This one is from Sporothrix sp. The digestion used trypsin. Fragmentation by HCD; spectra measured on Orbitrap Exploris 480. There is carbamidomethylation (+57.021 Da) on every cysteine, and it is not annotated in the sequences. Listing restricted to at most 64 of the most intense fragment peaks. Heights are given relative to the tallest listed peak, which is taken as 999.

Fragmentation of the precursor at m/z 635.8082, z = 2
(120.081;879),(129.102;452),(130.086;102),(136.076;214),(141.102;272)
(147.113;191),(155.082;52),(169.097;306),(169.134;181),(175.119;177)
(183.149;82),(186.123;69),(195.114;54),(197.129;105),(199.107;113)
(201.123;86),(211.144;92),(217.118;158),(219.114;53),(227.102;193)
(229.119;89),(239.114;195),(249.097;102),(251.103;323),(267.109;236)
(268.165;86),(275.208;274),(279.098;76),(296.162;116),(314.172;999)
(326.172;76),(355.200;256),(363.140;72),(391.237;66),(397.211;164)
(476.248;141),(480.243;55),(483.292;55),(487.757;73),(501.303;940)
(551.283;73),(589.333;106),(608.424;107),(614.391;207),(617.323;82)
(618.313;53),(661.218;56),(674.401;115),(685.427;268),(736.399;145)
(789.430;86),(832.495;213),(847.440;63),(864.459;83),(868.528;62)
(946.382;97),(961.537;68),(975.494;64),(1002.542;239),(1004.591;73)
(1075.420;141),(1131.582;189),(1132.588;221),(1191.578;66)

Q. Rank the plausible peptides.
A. DYQQFINGSAK (very high)

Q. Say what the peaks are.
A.
- 147.11: y1
- 476.25: y5
- 589.33: y6
- 736.40: y7
- 864.46: y8
- 279.10: b2
- 129.10: y1-H2O
- 130.09: y1-NH3
- 201.12: y2-NH3
- 847.44: y8-NH3
- 975.49: y9-NH3
- 487.76: y9-H2O²⁺
- 251.10: a2
- 120.08: imm(F)
- 136.08: imm(Y)